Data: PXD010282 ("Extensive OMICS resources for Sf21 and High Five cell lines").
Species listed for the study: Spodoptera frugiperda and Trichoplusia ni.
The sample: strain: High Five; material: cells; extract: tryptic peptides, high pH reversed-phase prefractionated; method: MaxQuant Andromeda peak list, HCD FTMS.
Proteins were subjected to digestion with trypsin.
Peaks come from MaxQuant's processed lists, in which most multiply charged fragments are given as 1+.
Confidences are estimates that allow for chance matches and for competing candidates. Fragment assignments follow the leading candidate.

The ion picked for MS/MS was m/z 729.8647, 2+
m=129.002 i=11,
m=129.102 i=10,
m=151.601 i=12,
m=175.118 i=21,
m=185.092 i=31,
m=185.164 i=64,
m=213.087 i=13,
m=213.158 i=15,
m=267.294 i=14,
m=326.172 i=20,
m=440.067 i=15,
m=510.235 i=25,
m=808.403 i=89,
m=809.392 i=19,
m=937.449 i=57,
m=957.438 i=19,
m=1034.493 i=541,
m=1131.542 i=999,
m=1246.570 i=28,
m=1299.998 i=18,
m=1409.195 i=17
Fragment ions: {"y1 +R": 175.118, "y4 +YGD": 510.235, "y8": 808.403, "y9 +E": 937.449, "y10 +P": 1034.493, "y11 +P": 1131.542, "y12 +D": 1246.570, "b2 +VL": 213.158, "a2": 185.164, "int DP-CO": 185.092, "int DP": 213.087, "int LDP": 326.172}
Peptide: VLDPPEGAAVYGDR
Confidence: very strong, 99%
Chemical formula: C64H99N17O22; Calculated mass: 1457.7151 Da; Error: -0.1 ppm; Bonds covered: 7 of 13; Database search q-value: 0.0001; Measured neutral mass: 1457.715 Da